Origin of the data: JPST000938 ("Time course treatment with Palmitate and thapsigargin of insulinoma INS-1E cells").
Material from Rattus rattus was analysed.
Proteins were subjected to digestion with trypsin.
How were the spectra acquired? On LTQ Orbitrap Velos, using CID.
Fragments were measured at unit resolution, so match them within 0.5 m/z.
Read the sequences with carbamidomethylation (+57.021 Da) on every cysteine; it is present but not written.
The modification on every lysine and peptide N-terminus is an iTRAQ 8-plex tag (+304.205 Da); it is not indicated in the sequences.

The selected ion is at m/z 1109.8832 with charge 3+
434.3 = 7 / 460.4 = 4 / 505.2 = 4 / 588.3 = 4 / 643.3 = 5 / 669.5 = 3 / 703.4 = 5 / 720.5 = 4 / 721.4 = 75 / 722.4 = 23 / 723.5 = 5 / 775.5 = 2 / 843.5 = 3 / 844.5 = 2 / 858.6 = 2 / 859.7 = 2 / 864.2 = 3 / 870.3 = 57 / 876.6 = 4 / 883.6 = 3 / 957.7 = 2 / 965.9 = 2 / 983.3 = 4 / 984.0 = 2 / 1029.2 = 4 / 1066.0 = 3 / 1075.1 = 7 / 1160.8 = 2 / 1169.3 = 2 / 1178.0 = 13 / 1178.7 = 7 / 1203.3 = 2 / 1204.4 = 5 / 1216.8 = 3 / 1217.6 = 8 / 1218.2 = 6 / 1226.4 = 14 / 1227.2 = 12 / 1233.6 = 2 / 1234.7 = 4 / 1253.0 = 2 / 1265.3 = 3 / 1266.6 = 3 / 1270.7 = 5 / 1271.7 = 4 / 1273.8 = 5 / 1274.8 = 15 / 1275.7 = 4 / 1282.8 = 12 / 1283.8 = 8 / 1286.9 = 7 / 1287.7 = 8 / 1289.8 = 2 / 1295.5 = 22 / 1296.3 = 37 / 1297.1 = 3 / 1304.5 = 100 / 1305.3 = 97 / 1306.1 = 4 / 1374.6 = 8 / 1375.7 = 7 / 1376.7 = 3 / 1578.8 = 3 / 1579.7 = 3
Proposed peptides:
1) EATDPRPYEAENAIESW(+31.99)RTSVETALR - 35%
2) something else - 65%
Precursor neutral mass: 3326.628 Da
Fragment annotation:
434.3 = 7 = b1 / 460.4 = 4 = y4 / 505.2 = 4 = b2 / 588.3 = 4 = b3-H2O / 643.3 = 5 = ? / 669.5 = 3 = ? / 703.4 = 5 = b4-H2O / 720.5 = 4 = ? / 721.4 = 75 = b4 / 722.4 = 23 = b4 isotope / 723.5 = 5 = ? / 775.5 = 2 = y7 / 843.5 = 3 = ? / 844.5 = 2 = ? / 858.6 = 2 = ? / 859.7 = 2 = ? / 864.2 = 3 = ? / 870.3 = 57 = ? / 876.6 = 4 = y8 / 883.6 = 3 = ? / 957.7 = 2 = ? / 965.9 = 2 = ? / 983.3 = 4 = ? / 984.0 = 2 = ? / 1029.2 = 4 = ? / 1066.0 = 3 = ? / 1075.1 = 7 = ? / 1160.8 = 2 = ? / 1169.3 = 2 = ? / 1178.0 = 13 = y20^2 / 1178.7 = 7 = ? / 1203.3 = 2 = ? / 1204.4 = 5 = ? / 1216.8 = 3 = ? / 1217.6 = 8 = ? / 1218.2 = 6 = ? / 1226.4 = 14 = b18^2 / 1227.2 = 12 = ? / 1233.6 = 2 = y10-NH3 / 1234.7 = 4 = b8 / 1253.0 = 2 = ? / 1265.3 = 3 = ? / 1266.6 = 3 = ? / 1270.7 = 5 = ? / 1271.7 = 4 = ? / 1273.8 = 5 = ? / 1274.8 = 15 = ? / 1275.7 = 4 = ? / 1282.8 = 12 = ? / 1283.8 = 8 = ? / 1286.9 = 7 = ? / 1287.7 = 8 = ? / 1289.8 = 2 = ? / 1295.5 = 22 = y22-H2O^2 or y22-NH3^2 / 1296.3 = 37 = ? / 1297.1 = 3 = ? / 1304.5 = 100 = y22^2 / 1305.3 = 97 = ? / 1306.1 = 4 = ? / 1374.6 = 8 = ? / 1375.7 = 7 = ? / 1376.7 = 3 = ? / 1578.8 = 3 = ? / 1579.7 = 3 = ?